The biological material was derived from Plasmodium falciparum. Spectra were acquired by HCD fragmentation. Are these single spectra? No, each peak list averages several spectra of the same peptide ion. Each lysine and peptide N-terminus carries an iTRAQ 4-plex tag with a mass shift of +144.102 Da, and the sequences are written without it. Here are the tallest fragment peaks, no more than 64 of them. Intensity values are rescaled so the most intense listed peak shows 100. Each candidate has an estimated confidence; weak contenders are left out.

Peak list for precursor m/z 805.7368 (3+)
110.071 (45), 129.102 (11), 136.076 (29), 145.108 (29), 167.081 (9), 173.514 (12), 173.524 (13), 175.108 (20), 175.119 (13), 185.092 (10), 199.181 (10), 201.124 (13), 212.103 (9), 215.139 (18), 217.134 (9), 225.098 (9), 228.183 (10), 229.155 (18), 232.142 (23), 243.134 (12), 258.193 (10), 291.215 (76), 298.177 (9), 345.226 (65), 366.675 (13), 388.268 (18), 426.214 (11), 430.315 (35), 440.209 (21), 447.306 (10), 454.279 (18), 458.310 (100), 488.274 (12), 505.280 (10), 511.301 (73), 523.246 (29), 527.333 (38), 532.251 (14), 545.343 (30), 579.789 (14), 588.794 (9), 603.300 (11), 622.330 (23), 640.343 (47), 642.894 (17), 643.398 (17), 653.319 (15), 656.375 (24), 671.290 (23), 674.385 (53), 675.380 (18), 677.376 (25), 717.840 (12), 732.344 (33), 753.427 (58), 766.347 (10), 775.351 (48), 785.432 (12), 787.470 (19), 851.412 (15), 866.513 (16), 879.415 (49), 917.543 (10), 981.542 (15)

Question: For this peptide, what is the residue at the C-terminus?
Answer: Lysine, K.

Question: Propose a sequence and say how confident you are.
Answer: SFHSEFPSLEEDILEGYK (99%)

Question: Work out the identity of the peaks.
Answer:
- 110.071: H immonium
- 136.076: Y immonium
- 145.108: intact tag
- 167.081: int PS-H2O
- 185.092: int PS
- 201.124: int SL
- 215.139: int LE-CO
- 225.098: int HS
- 232.142: b(1)
- 243.134: int LE
- 291.215: y(1)
- 298.177: int PSL
- 366.675: b(5)^2+
- 440.209: b(6)^2+
- 454.279: y(2)
- 488.274: a(3)
- 511.301: y(3)
- 523.246: b(8)-H2O^2+
- 532.251: b(8)^2+
- 579.789: b(9)-H2O^2+
- 588.794: b(9)^2+
- 603.300: b(4)
- 622.330: y(4)-H2O
- 640.343: y(4)
- 653.319: b(10)^2+
- 671.290: int PSLEED
- 717.840: b(11)^2+
- 732.344: b(5)
- 753.427: y(5)
- 766.347: b(12)-H2O^2+
- 775.351: b(12)^2+
- 851.412: a(6)
- 866.513: y(6)
- 879.415: b(6)
- 981.542: y(7)

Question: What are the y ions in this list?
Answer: y1, y2, y3, y4, y5, y6 and y7.

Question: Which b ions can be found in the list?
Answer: b1, b4, b5, b6, b8, b9, b10, b11 and b12.

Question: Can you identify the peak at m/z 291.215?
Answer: The ion y(1) gives the peak at m/z 291.215; it corresponds to the last residue (K), charge 1+.